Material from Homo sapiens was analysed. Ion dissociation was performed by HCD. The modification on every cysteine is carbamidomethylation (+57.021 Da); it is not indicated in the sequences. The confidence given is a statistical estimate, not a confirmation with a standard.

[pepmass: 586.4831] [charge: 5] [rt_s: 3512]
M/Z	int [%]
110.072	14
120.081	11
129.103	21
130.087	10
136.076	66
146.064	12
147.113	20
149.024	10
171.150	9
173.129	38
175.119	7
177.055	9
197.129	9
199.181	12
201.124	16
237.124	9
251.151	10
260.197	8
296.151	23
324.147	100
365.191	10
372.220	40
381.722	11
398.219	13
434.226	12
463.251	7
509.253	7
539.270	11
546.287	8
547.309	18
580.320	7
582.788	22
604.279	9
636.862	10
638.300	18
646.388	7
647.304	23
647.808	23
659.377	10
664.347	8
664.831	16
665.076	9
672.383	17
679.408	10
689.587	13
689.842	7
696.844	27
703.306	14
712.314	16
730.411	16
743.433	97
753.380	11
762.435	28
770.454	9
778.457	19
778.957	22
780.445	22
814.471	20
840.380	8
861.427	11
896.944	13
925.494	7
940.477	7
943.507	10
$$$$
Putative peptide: [Acetyl]-MVSSHSAGHSLASELVESHDGHEEIIK, 0.90
Elemental formula: C123H194N36O45S; Monoisotopic mass: 2927.3719 Da; Precursor mass error: +2.4 ppm; Bond coverage: 10 of 26; Stretches of unproven order: M1-L11, S13-E14, D20-I25
Peak annotations: 110.072 [imm(H)], 129.103 [y(1)-H2O], 130.087 [y(1)-NH3], 146.064 [a(1)], 147.113 [y(1)], 260.197 [y(2)], 539.270 [y(9)^2], 582.788 [y(10)^2], 604.279 [b(12)^2], 638.300 [y(11)-H2O^2], 647.304 [y(11)^2], 647.808 [y(11)^2 iso1], 696.844 [y(12)^2], 703.306 [b(14)-H2O^2], 712.314 [b(14)^2], 753.380 [y(13)^2], 861.427 [y(15)^2], 896.944 [y(16)^2], 940.477 [y(8)]